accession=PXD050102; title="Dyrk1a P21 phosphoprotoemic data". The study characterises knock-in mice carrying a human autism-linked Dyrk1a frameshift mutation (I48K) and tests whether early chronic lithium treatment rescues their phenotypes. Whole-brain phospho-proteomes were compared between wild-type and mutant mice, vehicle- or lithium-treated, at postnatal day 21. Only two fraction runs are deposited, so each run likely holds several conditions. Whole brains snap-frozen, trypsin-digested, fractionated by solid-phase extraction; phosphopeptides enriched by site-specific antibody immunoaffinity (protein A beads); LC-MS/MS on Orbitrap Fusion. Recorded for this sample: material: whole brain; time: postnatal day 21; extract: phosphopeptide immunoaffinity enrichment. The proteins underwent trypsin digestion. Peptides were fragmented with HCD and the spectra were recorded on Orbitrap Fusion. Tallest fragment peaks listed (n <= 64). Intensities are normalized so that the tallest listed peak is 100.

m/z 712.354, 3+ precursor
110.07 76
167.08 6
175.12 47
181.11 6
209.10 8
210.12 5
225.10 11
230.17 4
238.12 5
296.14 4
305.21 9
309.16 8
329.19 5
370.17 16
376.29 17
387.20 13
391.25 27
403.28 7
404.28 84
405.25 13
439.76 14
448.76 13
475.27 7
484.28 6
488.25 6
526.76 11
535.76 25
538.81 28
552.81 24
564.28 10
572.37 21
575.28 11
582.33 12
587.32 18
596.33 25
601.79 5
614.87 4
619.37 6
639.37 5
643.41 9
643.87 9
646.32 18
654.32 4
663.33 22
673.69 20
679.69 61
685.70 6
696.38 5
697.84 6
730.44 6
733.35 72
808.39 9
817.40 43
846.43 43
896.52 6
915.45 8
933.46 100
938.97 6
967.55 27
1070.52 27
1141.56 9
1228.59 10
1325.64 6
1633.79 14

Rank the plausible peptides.
1) [+304.2071]-VPAAS[+79.9663]PSAHSISASTPDR (99%)

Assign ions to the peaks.
- imm. H, 110.07
- y1, 175.12
- internal AH-CO, 181.11
- internal AH, 209.10
- internal HS, 225.10
- internal SAH, 296.14
- intact tag, 305.21
- y3-NH3, 370.17
- a1, 376.29
- y3, 387.20
- b1, 404.28
- y4, 488.25
- y10-H2O²⁺, 526.76
- y10²⁺, 535.76
- b9-H3PO4²⁺, 552.81
- b3, 572.37
- y5, 575.28
- b10-H3PO4²⁺, 596.33
- b9²⁺, 601.79
- b4, 643.41
- y6, 646.32
- y13-H2O²⁺, 654.32
- y13²⁺, 663.33
- precursor-H3PO4³⁺, 679.69
- b12-H3PO4²⁺, 696.38
- y14-H3PO4²⁺, 697.84
- y7, 733.35
- y17-H3PO4²⁺, 817.40
- y8, 846.43
- b7-H3PO4, 896.52
- y9-H2O, 915.45
- y9, 933.46
- b8-H3PO4, 967.55
- y10, 1070.52
- y11, 1141.56
- y12, 1228.59
- y13, 1325.64
- y17-H3PO4, 1633.79

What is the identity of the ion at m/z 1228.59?
The ion at m/z 1228.59 is y12, corresponding to the last 12 residues (SAHSISASTPDR), charge 1+.

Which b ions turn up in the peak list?
b1, b3, b4 and b9.

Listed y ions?
y1, y3, y4, y5, y6, y7, y8, y9, y10, y11, y12 and y13.

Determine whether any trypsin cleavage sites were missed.
None present.